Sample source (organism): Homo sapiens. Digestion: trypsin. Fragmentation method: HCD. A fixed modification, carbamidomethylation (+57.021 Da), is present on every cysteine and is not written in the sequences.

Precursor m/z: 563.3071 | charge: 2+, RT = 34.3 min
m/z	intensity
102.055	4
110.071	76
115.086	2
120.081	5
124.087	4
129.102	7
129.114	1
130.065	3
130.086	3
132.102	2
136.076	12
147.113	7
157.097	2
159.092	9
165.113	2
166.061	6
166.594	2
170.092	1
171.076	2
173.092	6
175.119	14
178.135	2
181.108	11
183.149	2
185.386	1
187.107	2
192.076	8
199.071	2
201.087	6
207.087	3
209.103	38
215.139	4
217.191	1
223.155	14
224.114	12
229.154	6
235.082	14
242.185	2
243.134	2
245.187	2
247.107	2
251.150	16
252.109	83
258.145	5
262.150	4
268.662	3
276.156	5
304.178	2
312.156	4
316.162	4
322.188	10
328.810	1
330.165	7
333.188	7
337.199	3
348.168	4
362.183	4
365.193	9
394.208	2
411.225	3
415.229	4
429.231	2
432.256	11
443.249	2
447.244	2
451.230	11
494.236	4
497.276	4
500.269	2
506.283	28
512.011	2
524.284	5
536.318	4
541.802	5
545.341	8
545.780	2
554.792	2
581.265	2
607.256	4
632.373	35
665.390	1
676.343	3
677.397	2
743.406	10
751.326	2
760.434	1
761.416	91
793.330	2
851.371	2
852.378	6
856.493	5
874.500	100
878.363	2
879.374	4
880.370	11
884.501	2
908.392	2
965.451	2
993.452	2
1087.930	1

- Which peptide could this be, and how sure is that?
  (carb)-AHLESLVASR [confident]

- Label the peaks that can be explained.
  [(102.055, "imm(E)"), (110.071, "imm(H)"), (129.114, "imm(R)"), (175.119, "y1"), (215.139, "int LE-CO"), (223.155, "int HL-CO"), (224.114, "a2"), (243.134, "int LE"), (251.150, "int HL"), (252.109, "b2"), (258.145, "int VAS"), (262.150, "y2"), (312.156, "int LES-H2O"), (316.162, "y3-NH3"), (330.165, "int LES"), (333.188, "y3"), (337.199, "a3"), (365.193, "b3"), (415.229, "y4-NH3"), (432.256, "y4"), (443.249, "int LESL"), (494.236, "b4"), (497.276, "y9-H2O²⁺"), (506.283, "y9²⁺"), (545.341, "y5"), (554.792, "prec-NH3²⁺"), (581.265, "b5"), (632.373, "y6"), (676.343, "b6-H2O"), (743.406, "y7-H2O"), (761.416, "y7"), (856.493, "y8-H2O"), (874.500, "y8")]

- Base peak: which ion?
  The m/z 874.500 peak is y8, meaning the last 8 residues (LESLVASR), charge 1+.

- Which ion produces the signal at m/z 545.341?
  The ion y5 gives the peak at m/z 545.341; it corresponds to the last 5 residues (LVASR), charge 1+.